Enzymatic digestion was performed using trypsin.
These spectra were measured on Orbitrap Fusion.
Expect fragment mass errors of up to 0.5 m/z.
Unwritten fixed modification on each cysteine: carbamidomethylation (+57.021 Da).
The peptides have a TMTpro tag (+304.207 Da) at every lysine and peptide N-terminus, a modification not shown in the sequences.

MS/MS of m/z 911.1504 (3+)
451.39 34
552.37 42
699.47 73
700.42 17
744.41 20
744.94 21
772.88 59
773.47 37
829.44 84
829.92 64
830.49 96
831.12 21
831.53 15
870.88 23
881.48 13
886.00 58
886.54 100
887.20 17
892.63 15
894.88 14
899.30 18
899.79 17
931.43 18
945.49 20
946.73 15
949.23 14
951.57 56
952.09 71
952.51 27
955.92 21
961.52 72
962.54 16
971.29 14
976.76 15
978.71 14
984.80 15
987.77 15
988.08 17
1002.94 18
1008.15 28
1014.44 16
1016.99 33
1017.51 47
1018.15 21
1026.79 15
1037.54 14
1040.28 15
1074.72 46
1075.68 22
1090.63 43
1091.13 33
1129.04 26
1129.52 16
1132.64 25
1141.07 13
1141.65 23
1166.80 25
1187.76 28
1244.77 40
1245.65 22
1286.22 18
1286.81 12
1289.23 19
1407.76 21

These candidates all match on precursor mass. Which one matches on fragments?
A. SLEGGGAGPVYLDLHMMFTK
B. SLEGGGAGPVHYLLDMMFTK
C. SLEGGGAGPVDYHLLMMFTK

SLEGGGAGPVDYHLLMMFTK, choice C. Matched fragment ions of the b and y series: 12 for A, 12 for B and 19 for C.

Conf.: 0.99
Interpreted peaks:
  451.39 y1 +K
  552.37 y2 +T
  699.47 y3 +F
  830.49 y4 +M
  961.52 y5 +M
  1074.72 y6 +L
  1187.76 y7 +L
  744.41 y9^2 +YH
  1129.52 b10
  1244.77 b11 +D
  1407.76 b12 +Y
  772.88 b13^2 +H
  829.44 b14^2 +L
  886.00 b15^2 +L
  951.57 b16^2 +M
  1017.51 b17^2 +M
  1090.63 b18^2 +F
  1141.07 b19^2 +T
  1008.15 b17-18^2
  700.42 y3+i
  962.54 y5+i
  1075.68 y6+i
  1245.65 b11+i